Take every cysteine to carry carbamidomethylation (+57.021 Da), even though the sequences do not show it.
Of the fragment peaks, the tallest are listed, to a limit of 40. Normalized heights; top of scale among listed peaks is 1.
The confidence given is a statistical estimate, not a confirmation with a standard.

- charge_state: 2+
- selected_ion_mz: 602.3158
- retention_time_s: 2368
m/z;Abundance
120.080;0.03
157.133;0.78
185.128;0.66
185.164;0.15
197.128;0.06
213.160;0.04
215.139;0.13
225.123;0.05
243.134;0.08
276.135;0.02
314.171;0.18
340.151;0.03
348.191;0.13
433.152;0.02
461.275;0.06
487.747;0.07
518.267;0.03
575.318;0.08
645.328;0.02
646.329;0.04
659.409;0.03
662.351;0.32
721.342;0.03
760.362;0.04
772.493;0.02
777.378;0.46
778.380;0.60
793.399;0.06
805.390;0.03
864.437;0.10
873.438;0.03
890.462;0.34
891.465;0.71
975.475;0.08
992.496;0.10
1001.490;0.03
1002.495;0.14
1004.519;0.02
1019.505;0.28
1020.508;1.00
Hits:
* ALELDSNLYR[Label:13C(6)15N(4)] [99%]
Error: -0.0 ppm
Measured neutral mass: 1202.617 Da
Order not shown by the fragments: A1-L2
Ion assignments: 157.133 -> a2, 185.128 -> b2, 777.378 -> y6, 890.462 -> y7, 662.351 -> y5, 1019.505 -> b9, 314.171 -> b3, 348.191 -> y2, 215.139 -> int LE-CO, 575.318 -> y4, 243.134 -> int LE, 461.275 -> y3, 225.123 -> int LE-H2O, 873.438 -> y7-NH3, 1001.490 -> b9-H2O, 645.328 -> y5-NH3

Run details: The sample comes from Homo sapiens. The study asks how the stress granule nucleator G3BP1 partitions mRNAs and proteins under arsenite-induced oxidative stress in prostate cancer PC-3 cells. For proteomics, APEX proximity labelling compared heavy SILAC cells expressing APEX-G3BP1 with light SILAC cells expressing empty APEX vector, with or without arsenite. Biotinylated proteins were pulled down with streptavidin and the light and heavy samples were mixed per run. Experimental condition: strain: PC-3; material: cells; extract: streptavidin pull-down of APEX-biotinylated proteins; silac mix: light empty-vector APEX control and heavy APEX-G3BP1. Proteolysis: trypsin. Instrument used: Orbitrap Fusion Lumos. Fragmentation used: HCD.